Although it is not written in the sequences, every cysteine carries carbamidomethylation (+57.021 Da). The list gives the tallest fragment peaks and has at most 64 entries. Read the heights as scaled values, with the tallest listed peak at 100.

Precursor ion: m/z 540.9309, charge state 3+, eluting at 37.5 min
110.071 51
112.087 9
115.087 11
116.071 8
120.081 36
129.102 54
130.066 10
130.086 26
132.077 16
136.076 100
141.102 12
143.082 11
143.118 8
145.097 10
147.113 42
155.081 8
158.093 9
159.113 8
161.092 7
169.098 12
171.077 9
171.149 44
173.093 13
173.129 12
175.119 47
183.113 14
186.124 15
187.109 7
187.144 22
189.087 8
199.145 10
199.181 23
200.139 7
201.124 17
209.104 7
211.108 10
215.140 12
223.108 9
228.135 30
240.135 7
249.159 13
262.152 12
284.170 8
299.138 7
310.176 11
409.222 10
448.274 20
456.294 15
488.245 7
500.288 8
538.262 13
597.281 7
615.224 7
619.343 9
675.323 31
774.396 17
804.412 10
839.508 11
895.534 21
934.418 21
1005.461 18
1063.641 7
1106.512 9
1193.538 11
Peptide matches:
- INVTSTACVHEFSR [secure, 99%]
Mods: only the fixed ones
Precursor error: -1.1 ppm
Matched intensity: 33%
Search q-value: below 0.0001
Protein match: RAB11-binding protein RELCH (RELCH, A0A5F9CKK6)
Residues: 854-867
Measured neutral mass: 1619.771 Da
Order taken from the database: I1-N2, V3-T4
Fragment assignments:
110.071 51 imm(H)
112.087 9 imm(R-NH3)
115.087 11 unassigned
116.071 8 unassigned
120.081 36 imm(F)
129.102 54 unassigned
130.066 10 unassigned
130.086 26 unassigned
132.077 16 unassigned
136.076 100 unassigned
141.102 12 unassigned
143.082 11 unassigned
143.118 8 unassigned
145.097 10 unassigned
147.113 42 unassigned
155.081 8 unassigned
158.093 9 y1-NH3
159.113 8 unassigned
161.092 7 unassigned
169.098 12 unassigned
171.077 9 unassigned
171.149 44 unassigned
173.093 13 unassigned
173.129 12 unassigned
175.119 47 y1
183.113 14 unassigned
186.124 15 unassigned
187.109 7 unassigned
187.144 22 unassigned
189.087 8 unassigned
199.145 10 unassigned
199.181 23 unassigned
200.139 7 a2
201.124 17 unassigned
209.104 7 unassigned
211.108 10 b2-NH3
215.140 12 unassigned
223.108 9 unassigned
228.135 30 b2
240.135 7 unassigned
249.159 13 unassigned
262.152 12 y2
284.170 8 unassigned
299.138 7 unassigned
310.176 11 b3-NH3
409.222 10 y3
448.274 20 unassigned
456.294 15 unassigned
488.245 7 unassigned
500.288 8 unassigned
538.262 13 y4
597.281 7 y10(2+)
615.224 7 unassigned
619.343 9 unassigned
675.323 31 y5
774.396 17 y6
804.412 10 unassigned
839.508 11 unassigned
895.534 21 unassigned
934.418 21 y7
1005.461 18 y8
1063.641 7 unassigned
1106.512 9 y9
1193.538 11 y10

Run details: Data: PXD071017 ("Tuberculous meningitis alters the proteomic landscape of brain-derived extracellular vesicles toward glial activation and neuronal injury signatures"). The sample was sourced from Oryctolagus cuniculus. The sample: material: brain-derived extracellular vesicles. Protease for the digest: trypsin. The data come from Orbitrap Exploris 240.